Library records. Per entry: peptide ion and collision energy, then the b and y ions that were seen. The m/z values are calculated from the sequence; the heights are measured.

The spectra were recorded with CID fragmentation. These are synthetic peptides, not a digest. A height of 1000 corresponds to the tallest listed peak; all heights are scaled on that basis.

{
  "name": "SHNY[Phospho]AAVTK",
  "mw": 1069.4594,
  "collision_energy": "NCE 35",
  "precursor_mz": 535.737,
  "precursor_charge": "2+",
  "mzs": [225.098, 248.160, 339.141, 347.229, 362.626, 412.160, 418.266, 423.691, 462.684, 489.303, 492.221, 582.171, 653.208, 724.245, 732.333, 823.313, 846.376, 924.361],
  "intensities": [400, 210, 50, 60, 20, 10, 50, 30, 70, 90, 280, 50, 30, 150, 170, 530, 1000, 90],
  "ion": ["b2", "y2", "b3", "y3", "b6++", "b7++", "y4", "y7++", "b8++", "y5", "y8++", "b4", "b5", "b6", "y6", "b7", "y7", "b8"]
}

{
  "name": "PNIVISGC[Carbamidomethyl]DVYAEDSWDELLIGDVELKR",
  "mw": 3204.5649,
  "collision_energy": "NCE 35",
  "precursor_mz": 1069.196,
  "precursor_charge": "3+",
  "mzs": [325.187, 416.298, 424.255, 537.340, 545.341, 578.358, 624.372, 642.880, 644.409, 681.393, 700.393, 759.436, 793.433, 816.457, 836.949, 841.424, 894.462, 929.541, 956.451, 958.984, 994.502, 1042.625, 1055.519, 1076.034, 1125.568, 1155.710, 1183.082, 1218.582, 1263.097, 1284.752, 1289.620, 1291.608, 1335.124, 1391.666, 1399.779, 1418.662, 1441.200, 1497.742, 1516.234, 1533.689, 1554.763, 1585.858, 1672.891],
  "intensities": [60, 10, 80, 70, 10, 10, 40, 20, 70, 20, 10, 50, 10, 180, 40, 30, 50, 110, 40, 40, 70, 150, 50, 20, 110, 40, 100, 50, 70, 60, 20, 460, 1000, 790, 30, 30, 390, 130, 30, 30, 10, 20, 40],
  "ion": ["b3", "y3", "b4", "b5", "y4", "y10++", "b6", "y11++", "y5", "b7", "y12++", "y6", "y13++", "y7", "y14++", "b8", "y15++", "y8", "b9", "y16++", "y17++", "y9", "b10", "y18++", "y19++", "y10", "y20++", "b11", "y21++", "y11", "b12", "y22++", "y23++", "y24++", "y12", "b13", "y25++", "y26++", "b27++", "b14", "y27++", "y13", "y14"]
}

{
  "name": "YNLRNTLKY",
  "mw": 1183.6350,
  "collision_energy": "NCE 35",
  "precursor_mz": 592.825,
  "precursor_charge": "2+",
  "mzs": [278.114, 310.176, 423.260, 454.272, 502.288, 511.293, 547.299, 661.342, 762.389, 794.452, 875.473, 907.536, 1003.568],
  "intensities": [40, 130, 20, 20, 120, 190, 30, 20, 90, 30, 1000, 30, 50],
  "ion": ["b2", "y2", "y3", "y7++", "b8++", "y8++", "b4", "b5", "b6", "y6", "b7", "y7", "b8"]
}

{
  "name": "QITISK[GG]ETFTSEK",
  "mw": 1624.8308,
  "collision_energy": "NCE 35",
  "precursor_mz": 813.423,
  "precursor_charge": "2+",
  "mzs": [242.150, 276.155, 343.198, 356.679, 363.187, 393.229, 421.201, 456.282, 457.751, 464.235, 508.275, 542.269, 543.314, 585.786, 611.304, 632.333, 642.328, 675.849, 692.851, 712.351, 740.370, 749.393, 785.452, 841.394, 914.494, 1015.542, 1083.532, 1162.610, 1170.564, 1263.658, 1283.648, 1350.690, 1384.695, 1479.733],
  "intensities": [20, 30, 40, 20, 180, 130, 120, 50, 20, 340, 80, 60, 50, 300, 310, 50, 190, 50, 470, 490, 160, 190, 1000, 530, 110, 80, 290, 60, 770, 40, 100, 20, 330, 90],
  "ion": ["b2", "y2", "b3", "y6++", "y3", "b6++", "y7++", "b4", "b7++", "y4", "b8++", "y8++", "b5", "y9++", "y5", "b10++", "y10++", "b11++", "y11++", "y6", "b12++", "y12++", "b6", "y7", "b7", "b8", "y8", "b9", "y9", "b10", "y10", "b11", "y11", "b12"]
}

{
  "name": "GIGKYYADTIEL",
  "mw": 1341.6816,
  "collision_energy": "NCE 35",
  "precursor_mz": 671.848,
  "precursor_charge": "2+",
  "mzs": [261.145, 356.229, 374.229, 475.276, 485.237, 519.293, 541.779, 558.285, 586.795, 590.303, 606.301, 643.337, 661.340, 682.356, 753.393, 824.404, 868.420, 969.468, 987.467, 1082.552, 1115.562, 1172.583, 1211.594],
  "intensities": [100, 50, 30, 50, 60, 60, 120, 40, 40, 110, 1000, 370, 60, 140, 150, 30, 130, 160, 30, 610, 20, 50, 50],
  "ion": ["y2", "b4", "y3", "y4", "b9++", "b5", "b10++", "y9++", "y10++", "y5", "b11++", "y11++", "y6", "b6", "b7", "y7", "b8", "b9", "y8", "b10", "y9", "y10", "b11"]
}

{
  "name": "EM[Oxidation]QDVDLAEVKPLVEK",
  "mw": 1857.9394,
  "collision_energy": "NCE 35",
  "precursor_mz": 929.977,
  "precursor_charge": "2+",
  "mzs": [276.155, 375.224, 488.308, 520.171, 563.348, 585.361, 619.239, 620.861, 670.395, 713.456, 734.266, 792.403, 812.524, 847.350, 865.456, 918.387, 941.567, 1012.604, 1047.430, 1125.688, 1146.498, 1240.715, 1274.593, 1339.783, 1454.810, 1582.869, 1583.799, 1712.841],
  "intensities": [57, 86, 29, 57, 57, 1000, 86, 29, 229, 743, 86, 200, 543, 114, 200, 86, 428, 743, 171, 686, 257, 771, 29, 229, 114, 57, 114, 29],
  "ion": ["y2", "y3", "y4", "b4", "y10++", "y5", "b5", "y11++", "y12++", "y6", "b6", "b14++", "y7", "b7", "y15++", "b8", "y8", "y9", "b9", "y10", "b10", "y11", "b11", "y12", "y13", "y14", "b14", "b15"]
}